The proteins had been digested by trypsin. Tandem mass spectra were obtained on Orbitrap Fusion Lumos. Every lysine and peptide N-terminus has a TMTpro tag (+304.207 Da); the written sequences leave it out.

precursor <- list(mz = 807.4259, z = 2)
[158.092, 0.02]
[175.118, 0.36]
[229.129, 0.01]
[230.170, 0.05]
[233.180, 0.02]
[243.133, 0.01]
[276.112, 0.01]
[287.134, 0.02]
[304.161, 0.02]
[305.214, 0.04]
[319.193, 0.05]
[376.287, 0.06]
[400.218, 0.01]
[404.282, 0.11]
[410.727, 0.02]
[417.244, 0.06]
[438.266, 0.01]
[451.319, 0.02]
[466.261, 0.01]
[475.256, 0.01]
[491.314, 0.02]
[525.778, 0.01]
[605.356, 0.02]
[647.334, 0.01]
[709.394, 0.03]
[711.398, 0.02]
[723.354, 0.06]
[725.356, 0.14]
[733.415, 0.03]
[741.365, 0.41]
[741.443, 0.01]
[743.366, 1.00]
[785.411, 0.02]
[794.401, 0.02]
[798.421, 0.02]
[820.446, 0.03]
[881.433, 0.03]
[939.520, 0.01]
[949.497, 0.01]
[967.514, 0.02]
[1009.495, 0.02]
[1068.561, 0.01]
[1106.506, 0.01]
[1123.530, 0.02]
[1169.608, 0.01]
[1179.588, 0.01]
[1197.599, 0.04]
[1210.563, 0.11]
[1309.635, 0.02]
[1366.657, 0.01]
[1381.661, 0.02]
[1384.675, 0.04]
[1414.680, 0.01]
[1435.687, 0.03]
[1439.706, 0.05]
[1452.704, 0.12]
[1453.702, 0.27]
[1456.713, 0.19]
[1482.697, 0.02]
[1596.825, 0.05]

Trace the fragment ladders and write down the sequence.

The precursor's neutral mass is 1612.837 Da, given m/z 807.4259 and charge 2+.

For the y series, read from the C-terminus and start from water plus a proton (19.018):
y1 175.118: +156.100 = R
y2 304.161: +129.043 = E
y3 417.244: +113.083 = L/I
y5 647.334: +230.090 = perhaps E + T, or M + V (order unknown)
y6 794.401: +147.067 = F
y7 881.433: +87.032 = S
y8 1009.495: +128.062 = Q
y9 1123.530: +114.035 = N
y10 1210.563: +87.033 = S
MH+ minus the last y ion: 403.28 = V with the terminal +304.21

b fragments, read from the N-terminus, starting with one proton (1.007):
b1 404.282: +403.275 = V with the terminal +304.21
b2 491.314: +87.032 = S
b3 605.356: +114.042 = N
b4 733.415: +128.059 = Q
b5 820.446: +87.031 = S
b6 967.514: +147.068 = F
b7 1068.561: +101.047 = T
b8 1197.599: +129.038 = E
From the last b ion to the whole peptide (MH+ - H2O): 398.23 = a gap of unknown composition

Match: VSNQSFTEIER, calculated mass 1612.838 Da. The masses do not tell L from I, so that choice is not read from the ladders.

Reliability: 0.99
Ion assignments:
y1: 175.118
y10: 1210.563
b1: 404.282
a1: 376.287
y3: 417.244
b8: 1197.599
intact tag: 305.214
b5: 820.446
b4: 733.415
y7: 881.433
b3: 605.356
b2: 491.314
y9: 1123.530
y6: 794.401
y8: 1009.495
p-H2O++: 798.421
y2: 304.161
y2-NH3: 287.134
y1-NH3: 158.092
b6: 967.514
y5: 647.334
y9-NH3: 1106.506
y3-NH3: 400.218
b8-H2O: 1179.588
a8: 1169.608
b7: 1068.561
a6: 939.520
b6-H2O: 949.497